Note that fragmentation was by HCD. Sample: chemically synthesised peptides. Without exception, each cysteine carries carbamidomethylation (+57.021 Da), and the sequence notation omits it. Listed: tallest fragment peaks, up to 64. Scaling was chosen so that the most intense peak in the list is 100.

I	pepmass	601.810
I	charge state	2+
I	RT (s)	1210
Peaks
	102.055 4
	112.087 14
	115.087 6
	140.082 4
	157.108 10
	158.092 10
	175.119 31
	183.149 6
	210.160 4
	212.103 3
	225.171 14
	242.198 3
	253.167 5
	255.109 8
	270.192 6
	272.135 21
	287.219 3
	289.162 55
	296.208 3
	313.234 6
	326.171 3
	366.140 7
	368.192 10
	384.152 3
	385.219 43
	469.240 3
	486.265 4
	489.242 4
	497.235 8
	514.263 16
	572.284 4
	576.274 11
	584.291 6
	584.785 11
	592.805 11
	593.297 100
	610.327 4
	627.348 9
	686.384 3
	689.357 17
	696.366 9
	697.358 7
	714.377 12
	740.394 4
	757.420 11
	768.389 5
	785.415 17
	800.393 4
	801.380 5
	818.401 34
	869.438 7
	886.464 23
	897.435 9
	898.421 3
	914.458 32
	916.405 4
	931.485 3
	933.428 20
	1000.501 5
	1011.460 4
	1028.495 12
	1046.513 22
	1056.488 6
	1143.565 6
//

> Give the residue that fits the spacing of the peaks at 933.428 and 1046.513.
A gap of 113.085 fits leucine or isoleucine (L/I), residue mass 113.084.

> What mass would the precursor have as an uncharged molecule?
Subtract 1.00728 from the m/z and multiply the result by 2: 1201.605 Da.

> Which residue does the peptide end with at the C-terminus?
R, that is, arginine.

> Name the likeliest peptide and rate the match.
RLDELSAENR (very high)

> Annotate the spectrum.
593.297 precursor-NH3++ | 289.162 y2+ | 385.219 b3+ | 818.401 y7+ | 914.458 b8+ | 175.119 y1+ | 886.464 a8+ | 1046.513 y9+ | 272.135 y2-NH3+ | 933.428 y8+ | 689.357 y6+ | 785.415 b7+ | 514.263 b4+ | 112.087 Imm-R-NH3 | 1028.495 b9+ | 714.377 b6+ | 576.274 y5+ | 757.420 a7+ | 592.805 precursor-H2O++ | 158.092 y1-NH3+ | 368.192 b3-NH3+ | 157.108 y1-H2O+ | 897.435 b8-NH3+ | 627.348 b5+ | 696.366 b6-H2O+ | 497.235 b4-NH3+ | 697.358 b6-NH3+ | 270.192 b2+ | 768.389 b7-NH3+ | 1000.501 a9+ | 801.380 y7-NH3+ | 253.167 b2-NH3+ | 102.055 Imm-E | 489.242 y4+ | 800.393 y7-H2O+ | 486.265 a4+ | 916.405 y8-NH3+ | 242.198 a2+ | 686.384 a6+

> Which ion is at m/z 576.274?
The signal at m/z 576.274 is annotated y5+: the last 5 residues (SAENR), charge 1+.